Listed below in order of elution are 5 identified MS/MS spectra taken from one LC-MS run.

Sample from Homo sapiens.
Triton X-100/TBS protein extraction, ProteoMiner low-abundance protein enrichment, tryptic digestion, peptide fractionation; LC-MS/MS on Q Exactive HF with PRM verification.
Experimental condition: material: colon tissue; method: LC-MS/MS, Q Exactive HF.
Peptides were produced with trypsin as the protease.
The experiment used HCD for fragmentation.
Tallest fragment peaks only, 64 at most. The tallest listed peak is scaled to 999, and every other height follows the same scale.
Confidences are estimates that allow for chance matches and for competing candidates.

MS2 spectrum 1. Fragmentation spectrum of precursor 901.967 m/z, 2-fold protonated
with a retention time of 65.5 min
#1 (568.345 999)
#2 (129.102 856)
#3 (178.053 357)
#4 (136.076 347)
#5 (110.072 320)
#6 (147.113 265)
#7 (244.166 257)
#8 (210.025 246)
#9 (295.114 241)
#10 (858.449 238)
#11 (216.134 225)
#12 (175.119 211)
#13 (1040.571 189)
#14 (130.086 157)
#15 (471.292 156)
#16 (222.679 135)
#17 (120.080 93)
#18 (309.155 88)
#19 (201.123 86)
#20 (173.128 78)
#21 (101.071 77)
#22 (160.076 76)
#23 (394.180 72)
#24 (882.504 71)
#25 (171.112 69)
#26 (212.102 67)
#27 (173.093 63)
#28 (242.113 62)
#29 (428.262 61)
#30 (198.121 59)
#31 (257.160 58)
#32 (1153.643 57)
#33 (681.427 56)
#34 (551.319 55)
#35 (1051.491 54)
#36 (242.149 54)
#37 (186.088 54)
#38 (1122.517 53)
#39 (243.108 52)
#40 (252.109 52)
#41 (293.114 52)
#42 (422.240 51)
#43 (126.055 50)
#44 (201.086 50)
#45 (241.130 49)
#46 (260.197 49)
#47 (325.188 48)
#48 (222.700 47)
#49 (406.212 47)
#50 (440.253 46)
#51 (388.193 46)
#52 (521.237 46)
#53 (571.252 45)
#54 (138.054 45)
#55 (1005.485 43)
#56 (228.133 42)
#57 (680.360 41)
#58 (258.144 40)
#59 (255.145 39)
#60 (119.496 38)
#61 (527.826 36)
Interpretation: (carb)-SKFDELSASNLPPNLK
Posterior probability: 99%
Elemental formula: C79H127N21O27
Calculated monoisotopic mass: 1801.9210 Da
Assigned peaks:
120.080 F immonium
129.102 y1-H2O
130.086 y1-NH3
147.113 y1
241.130 b2-H2O
242.113 b2-NH3
260.197 y2
309.155 int. PPN
325.188 int. NLP
388.193 b3-H2O
406.212 b3
422.240 int. NLPP
471.292 y4
521.237 b4
551.319 y5-NH3
568.345 y5
681.427 y6
882.504 y8
1040.571 y10
1122.517 b10
1153.643 y11

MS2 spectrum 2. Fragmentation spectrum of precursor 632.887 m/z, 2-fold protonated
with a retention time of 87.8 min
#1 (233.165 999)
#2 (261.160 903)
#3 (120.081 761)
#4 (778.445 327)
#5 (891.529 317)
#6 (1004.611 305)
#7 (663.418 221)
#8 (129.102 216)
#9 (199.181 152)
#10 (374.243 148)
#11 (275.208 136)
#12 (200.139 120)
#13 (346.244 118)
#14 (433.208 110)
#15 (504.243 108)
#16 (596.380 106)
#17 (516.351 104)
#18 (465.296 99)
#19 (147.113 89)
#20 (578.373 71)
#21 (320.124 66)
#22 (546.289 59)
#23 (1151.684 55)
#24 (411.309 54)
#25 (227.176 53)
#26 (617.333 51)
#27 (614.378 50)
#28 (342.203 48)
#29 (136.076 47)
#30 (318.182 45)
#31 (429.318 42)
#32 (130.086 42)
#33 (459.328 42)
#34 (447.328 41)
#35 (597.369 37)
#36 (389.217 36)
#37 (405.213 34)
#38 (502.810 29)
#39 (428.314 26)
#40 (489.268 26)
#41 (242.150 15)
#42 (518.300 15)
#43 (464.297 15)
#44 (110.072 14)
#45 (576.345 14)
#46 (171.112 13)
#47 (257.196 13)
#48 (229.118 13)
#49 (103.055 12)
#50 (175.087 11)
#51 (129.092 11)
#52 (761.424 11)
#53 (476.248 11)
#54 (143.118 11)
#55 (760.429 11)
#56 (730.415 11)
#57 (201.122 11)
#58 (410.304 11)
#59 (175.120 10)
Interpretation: LFLIDFGLAKK
Posterior probability: 99%
Elemental formula: C63H101N13O14
Calculated monoisotopic mass: 1263.7591 Da
Assigned peaks:
120.081 F immonium
129.102 y1-H2O
130.086 y1-NH3
143.118 int. GL-CO
147.113 y1
171.112 int. GL
199.181 int. LI-CO
200.139 int. AK
201.122 int. ID-CO
227.176 int. LI
229.118 int. ID
233.165 a2
242.150 int. GLA
257.196 y2-H2O
261.160 b2
275.208 y2
318.182 int. FGL
320.124 int. DFG
342.203 int. LID
346.244 y3
374.243 b3
389.217 int. FGLA
433.208 int. IDFG
459.328 y4
489.268 int. FLID
502.810 y9^2+
516.351 y5
576.345 y10^2+
663.418 y6
760.429 y7-H2O
761.424 y7-NH3
778.445 y7
891.529 y8
1004.611 y9
1151.684 y10

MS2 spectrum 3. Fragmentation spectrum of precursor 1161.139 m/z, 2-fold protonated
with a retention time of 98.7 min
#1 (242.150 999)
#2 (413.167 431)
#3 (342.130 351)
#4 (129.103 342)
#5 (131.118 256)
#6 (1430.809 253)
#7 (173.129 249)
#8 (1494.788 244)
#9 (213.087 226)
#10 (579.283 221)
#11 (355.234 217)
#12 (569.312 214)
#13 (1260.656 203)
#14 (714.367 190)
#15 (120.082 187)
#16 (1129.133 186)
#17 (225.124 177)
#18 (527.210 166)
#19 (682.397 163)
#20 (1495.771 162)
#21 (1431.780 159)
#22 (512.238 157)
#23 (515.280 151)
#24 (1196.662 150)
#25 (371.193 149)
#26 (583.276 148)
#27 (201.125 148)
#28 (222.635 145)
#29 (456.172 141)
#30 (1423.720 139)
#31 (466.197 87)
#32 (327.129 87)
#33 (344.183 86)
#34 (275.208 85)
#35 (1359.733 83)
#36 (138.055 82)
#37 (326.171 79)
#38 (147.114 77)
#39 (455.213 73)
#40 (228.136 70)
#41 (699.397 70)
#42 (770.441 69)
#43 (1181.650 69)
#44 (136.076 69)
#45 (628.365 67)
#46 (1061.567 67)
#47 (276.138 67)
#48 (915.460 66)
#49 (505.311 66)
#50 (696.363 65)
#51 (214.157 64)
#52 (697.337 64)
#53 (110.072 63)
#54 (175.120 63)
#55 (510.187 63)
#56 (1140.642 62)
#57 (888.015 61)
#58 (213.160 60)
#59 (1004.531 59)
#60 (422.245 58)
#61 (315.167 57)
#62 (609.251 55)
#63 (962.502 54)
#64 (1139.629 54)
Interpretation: LQLETEIEALKEELLFM(ox)KK
Posterior probability: 99%
Elemental formula: C105H177N23O33S
Calculated monoisotopic mass: 2320.2600 Da
Assigned peaks:
120.082 F immonium
129.103 y1-H2O
147.114 y1
214.157 a2
225.124 b2-NH3
242.150 b2
275.208 y2
326.171 int. LET-H2O
344.183 int. LET
355.234 b3
371.193 int. QLE
422.245 y3
505.311 y4-CH4SO
569.312 y4
682.397 y5
696.363 b6-H2O
697.337 b6-NH3
714.367 b6
1129.133 precursor-CH4SO^2+
1181.650 y9

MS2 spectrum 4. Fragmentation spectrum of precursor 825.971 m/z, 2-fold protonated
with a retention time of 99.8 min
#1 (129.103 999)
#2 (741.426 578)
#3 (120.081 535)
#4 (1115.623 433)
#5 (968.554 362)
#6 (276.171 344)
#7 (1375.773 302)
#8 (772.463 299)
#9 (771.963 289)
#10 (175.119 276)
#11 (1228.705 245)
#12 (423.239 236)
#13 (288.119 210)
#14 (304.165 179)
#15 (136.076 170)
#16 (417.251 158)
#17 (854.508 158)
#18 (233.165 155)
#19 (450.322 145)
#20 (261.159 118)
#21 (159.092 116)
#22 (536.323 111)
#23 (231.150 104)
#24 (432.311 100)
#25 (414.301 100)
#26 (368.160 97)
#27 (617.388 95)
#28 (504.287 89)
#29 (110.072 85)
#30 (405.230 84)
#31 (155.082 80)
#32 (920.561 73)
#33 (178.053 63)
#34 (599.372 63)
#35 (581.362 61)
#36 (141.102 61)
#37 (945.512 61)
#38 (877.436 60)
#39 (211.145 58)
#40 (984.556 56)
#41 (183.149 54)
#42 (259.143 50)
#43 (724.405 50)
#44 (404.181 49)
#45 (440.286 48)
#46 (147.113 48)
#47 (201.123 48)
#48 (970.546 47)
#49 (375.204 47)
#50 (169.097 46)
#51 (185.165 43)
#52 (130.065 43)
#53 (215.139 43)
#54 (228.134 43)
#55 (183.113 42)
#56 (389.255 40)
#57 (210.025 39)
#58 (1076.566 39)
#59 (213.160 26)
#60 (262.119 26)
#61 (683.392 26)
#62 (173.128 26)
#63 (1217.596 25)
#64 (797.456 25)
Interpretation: FKFLFNLPLNIER
Posterior probability: 99%
Elemental formula: C81H123N19O18
Calculated monoisotopic mass: 1649.9293 Da
Assigned peaks:
120.081 F immonium
175.119 y1
183.149 int. LP-CO
211.145 int. LP
228.134 int. NL
233.165 int. FL-CO
259.143 b2-NH3
261.159 int. FL
262.119 int. FN
276.171 b2
304.165 y2
375.204 int. LFN
389.255 int. KFL
405.230 b3-H2O
417.251 y3
423.239 b3
504.287 b8^2+
536.323 b4
683.392 b5
724.405 y6-NH3
741.426 y6
854.508 y7
968.554 y8
1115.623 y9
1228.705 y10
1375.773 y11

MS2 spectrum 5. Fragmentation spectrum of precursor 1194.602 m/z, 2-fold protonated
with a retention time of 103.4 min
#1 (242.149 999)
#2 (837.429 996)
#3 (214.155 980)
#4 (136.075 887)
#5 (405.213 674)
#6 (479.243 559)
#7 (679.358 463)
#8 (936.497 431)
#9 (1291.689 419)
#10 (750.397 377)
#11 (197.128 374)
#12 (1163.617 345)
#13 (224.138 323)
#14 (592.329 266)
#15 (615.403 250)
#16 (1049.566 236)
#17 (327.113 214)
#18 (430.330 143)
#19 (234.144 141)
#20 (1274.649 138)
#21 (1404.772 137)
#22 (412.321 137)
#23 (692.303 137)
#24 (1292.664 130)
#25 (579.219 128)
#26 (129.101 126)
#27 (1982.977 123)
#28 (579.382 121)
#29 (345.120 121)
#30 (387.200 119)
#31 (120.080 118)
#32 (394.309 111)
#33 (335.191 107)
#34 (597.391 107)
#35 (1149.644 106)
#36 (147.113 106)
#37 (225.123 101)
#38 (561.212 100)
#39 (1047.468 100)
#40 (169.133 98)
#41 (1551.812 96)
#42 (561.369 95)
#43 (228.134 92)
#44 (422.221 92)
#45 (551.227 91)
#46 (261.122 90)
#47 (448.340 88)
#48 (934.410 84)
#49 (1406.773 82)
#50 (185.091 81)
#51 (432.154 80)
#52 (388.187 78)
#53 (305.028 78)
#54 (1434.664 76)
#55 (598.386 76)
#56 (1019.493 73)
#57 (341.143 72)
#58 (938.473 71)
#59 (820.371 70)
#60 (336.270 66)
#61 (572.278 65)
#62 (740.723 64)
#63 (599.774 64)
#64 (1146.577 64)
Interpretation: QLYPSC(cam)SFIQNLVSASLGSTSK selected as M+1
Posterior probability: 90%
Elemental formula: C104H167N27O35S
Calculated monoisotopic mass: 2386.1839 Da
Assigned peaks:
120.080 F immonium
129.101 y1-H2O
136.075 Y immonium
147.113 y1
185.091 int. PS
214.155 a2
224.138 b2-H2O
225.123 b2-NH3
228.134 int. NL
234.144 y2
242.149 b2
261.122 int. YP
327.113 int. PSC(cam)-H2O
335.191 y3
345.120 int. PSC(cam)
387.200 b3-H2O
388.187 b3-NH3
405.213 b3
422.221 y4
432.154 int. PSC(cam)S
479.243 y5
579.219 int. PSC(cam)SF
592.329 y6
679.358 y7
692.303 int. PSC(cam)SFI
750.397 y8
837.429 y9
936.497 y10
1049.566 y11
1163.617 y12
1274.649 y13-NH3
1291.689 y13
1404.772 y14
1434.664 b12-NH3
1551.812 y15
1982.977 y19